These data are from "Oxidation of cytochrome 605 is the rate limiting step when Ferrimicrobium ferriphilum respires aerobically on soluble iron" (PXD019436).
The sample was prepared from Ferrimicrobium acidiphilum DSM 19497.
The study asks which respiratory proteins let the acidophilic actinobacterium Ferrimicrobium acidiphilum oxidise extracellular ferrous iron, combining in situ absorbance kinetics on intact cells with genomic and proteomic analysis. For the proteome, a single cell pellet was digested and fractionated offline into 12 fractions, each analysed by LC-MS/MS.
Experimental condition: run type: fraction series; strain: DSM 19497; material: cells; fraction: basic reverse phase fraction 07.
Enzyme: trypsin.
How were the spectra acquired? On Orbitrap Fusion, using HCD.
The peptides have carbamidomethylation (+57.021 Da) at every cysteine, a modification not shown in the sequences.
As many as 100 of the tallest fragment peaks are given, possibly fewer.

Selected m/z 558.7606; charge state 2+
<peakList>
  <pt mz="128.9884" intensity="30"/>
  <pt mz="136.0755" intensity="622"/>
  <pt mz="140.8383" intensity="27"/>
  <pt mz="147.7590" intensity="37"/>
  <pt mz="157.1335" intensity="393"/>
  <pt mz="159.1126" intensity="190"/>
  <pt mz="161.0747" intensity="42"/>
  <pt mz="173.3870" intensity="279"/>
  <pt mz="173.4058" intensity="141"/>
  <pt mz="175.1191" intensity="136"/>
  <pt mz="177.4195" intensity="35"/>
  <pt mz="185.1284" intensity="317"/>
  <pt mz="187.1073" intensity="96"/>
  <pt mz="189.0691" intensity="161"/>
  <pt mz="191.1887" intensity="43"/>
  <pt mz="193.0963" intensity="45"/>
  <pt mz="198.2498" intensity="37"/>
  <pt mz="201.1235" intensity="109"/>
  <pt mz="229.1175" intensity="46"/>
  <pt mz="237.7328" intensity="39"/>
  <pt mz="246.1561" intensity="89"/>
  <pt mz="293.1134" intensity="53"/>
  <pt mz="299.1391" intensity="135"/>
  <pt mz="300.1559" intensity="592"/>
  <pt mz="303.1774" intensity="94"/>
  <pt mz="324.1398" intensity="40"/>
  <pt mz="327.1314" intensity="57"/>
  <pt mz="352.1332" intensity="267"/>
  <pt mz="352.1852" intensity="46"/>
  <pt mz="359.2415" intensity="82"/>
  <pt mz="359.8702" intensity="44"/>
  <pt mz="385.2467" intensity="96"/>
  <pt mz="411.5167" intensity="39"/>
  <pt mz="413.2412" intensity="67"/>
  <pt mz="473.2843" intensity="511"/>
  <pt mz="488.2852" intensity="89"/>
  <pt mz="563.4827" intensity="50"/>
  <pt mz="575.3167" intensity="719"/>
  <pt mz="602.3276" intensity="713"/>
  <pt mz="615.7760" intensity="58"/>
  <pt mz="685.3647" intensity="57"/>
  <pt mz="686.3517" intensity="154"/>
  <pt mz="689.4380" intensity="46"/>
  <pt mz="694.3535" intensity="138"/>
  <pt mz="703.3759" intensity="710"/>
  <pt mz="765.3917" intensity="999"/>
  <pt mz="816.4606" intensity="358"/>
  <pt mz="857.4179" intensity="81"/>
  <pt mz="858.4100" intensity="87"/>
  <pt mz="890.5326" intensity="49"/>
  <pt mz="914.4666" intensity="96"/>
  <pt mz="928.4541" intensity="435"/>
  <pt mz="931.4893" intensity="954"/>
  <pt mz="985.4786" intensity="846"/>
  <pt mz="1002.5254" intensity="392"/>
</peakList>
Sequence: MGYYQ(deam)GLGAR
Est. probability: 99%
Alternative assignments: none close
Elemental formula: C49H73N13O15S | Calculated mass: 1115.5070 Da | Matched intensity: 46% | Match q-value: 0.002 | From protein: N,N-dimethylformamidase beta subunit-like C-terminal domain-containing protein (FEAC_25180, A0A0D8FRJ6) | Position in protein: 130-139 | Precursor neutral mass: 1115.507 Da | Order not fixed by the main ion series: G6-L7
Peaks accounted for: 175.1191 is y1, 246.1561 is y2, 303.1774 is y3, 473.2843 is y5, 602.3276 is y6, 765.3917 is y7, 928.4541 is y8, 985.4786 is y9, 189.0691 is b2, 352.1332 is b3, 161.0747 is a2, 324.1398 is a3, 293.1134 is int. YQ(deam), 300.1559 is int. Q(deam)GL, 136.0755 is immonium Y